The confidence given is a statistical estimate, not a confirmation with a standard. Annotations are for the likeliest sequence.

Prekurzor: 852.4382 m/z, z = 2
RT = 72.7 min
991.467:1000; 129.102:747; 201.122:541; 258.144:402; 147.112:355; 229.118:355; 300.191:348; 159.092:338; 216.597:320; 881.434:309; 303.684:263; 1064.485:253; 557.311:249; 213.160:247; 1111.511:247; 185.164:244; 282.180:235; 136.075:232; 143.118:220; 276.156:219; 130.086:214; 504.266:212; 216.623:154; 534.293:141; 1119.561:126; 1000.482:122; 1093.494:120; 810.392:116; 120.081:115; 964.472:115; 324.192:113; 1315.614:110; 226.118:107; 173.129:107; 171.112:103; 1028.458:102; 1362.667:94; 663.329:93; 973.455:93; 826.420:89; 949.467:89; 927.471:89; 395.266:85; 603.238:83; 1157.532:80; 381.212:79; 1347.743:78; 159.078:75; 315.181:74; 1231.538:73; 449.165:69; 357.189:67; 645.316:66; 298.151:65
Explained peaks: 120.081 immonium F, 129.102 y1-H2O+, 130.086 y1-NH3+, 143.118 LG-CO internal, 147.112 y1+, 159.092 immonium W, 171.112 LG internal, 185.164 VL-CO internal, 201.122 a2+, 213.160 VL internal, 226.118 PQ internal, 229.118 b2+, 258.144 y2-H2O+, 276.156 y2+, 315.181 WK internal, 324.192 b3-H2O+, 357.189 LGW internal, 381.212 b4-H2O+, 504.266 y4+, 534.293 b9-H2O++, 603.238 PQFDD internal, 973.455 y8-H2O+, 991.467 y8+, 1119.561 y9+, 1315.614 b11+, 1362.667 y11+
Best candidate: EVLGWKPQFDDIEK
How sure: 99%
Formula: C79H118N18O24
Calculated mass: 1702.8566 Da
Error: +3.1 ppm
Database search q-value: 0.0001
Protein: UDP-glucose 4-epimerase (galE, P96995)
Observed mass: 1702.862 Da

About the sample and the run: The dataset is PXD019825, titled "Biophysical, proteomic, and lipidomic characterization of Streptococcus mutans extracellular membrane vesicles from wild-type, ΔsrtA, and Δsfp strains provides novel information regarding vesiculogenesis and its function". Sample organism: Streptococcus mutans serotype C. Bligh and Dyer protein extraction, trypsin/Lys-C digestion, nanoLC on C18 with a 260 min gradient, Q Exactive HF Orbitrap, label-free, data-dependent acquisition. Protease for the digest: trypsin. The instrument in this experiment was Q Exactive HF.